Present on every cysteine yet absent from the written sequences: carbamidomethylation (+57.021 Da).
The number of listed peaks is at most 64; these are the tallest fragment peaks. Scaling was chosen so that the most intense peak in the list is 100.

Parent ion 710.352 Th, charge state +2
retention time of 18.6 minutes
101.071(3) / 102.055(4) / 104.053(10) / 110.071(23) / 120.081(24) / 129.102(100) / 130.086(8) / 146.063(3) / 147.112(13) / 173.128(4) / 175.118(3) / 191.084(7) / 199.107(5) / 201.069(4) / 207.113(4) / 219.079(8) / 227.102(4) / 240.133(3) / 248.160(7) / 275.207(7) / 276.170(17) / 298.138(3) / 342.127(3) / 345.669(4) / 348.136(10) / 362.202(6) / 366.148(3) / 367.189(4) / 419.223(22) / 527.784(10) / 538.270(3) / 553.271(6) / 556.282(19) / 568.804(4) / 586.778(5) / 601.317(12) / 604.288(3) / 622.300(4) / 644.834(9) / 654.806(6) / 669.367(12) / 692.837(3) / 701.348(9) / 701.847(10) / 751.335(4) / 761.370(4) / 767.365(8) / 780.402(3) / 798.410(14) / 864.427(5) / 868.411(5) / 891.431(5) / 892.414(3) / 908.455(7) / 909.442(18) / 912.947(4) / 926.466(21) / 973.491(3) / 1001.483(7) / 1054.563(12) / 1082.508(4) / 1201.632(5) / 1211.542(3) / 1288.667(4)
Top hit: MSFKQELHGNTK (0.90)
Modified residues: none; Formula: C61H98N18O19S; Monoisotopic mass: 1418.6976 Da; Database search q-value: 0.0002; Measured neutral mass: 1418.689 Da; Residues the ladder does not order: none
Peak identities:
101.071,Q immonium
102.055,E immonium
104.053,M immonium
110.071,H immonium
120.081,F immonium
129.102,y1-18
130.086,y1-17
147.112,y1
191.084,a2
201.069,b2-18
219.079,b2
248.160,y2
276.170,FK internal
348.136,b3-18
362.202,y3
366.148,b3
419.223,y4
527.784,y9(2+)
538.270,y5-18
556.282,y5
586.778,b10(2+)
601.317,y10(2+)
604.288,b5-18
622.300,b5
644.834,y11(2+)
669.367,y6
701.348,precursor-18(2+)
701.847,precursor-17(2+)
751.335,b6
780.402,y7-18
798.410,y7
864.427,b7
908.455,y8-18
909.442,y8-17
926.466,y8
973.491,a8
1001.483,b8
1054.563,y9
1201.632,y10
1288.667,y11

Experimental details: The digesting enzyme was trypsin. The spectra were recorded on Q Exactive HF-X.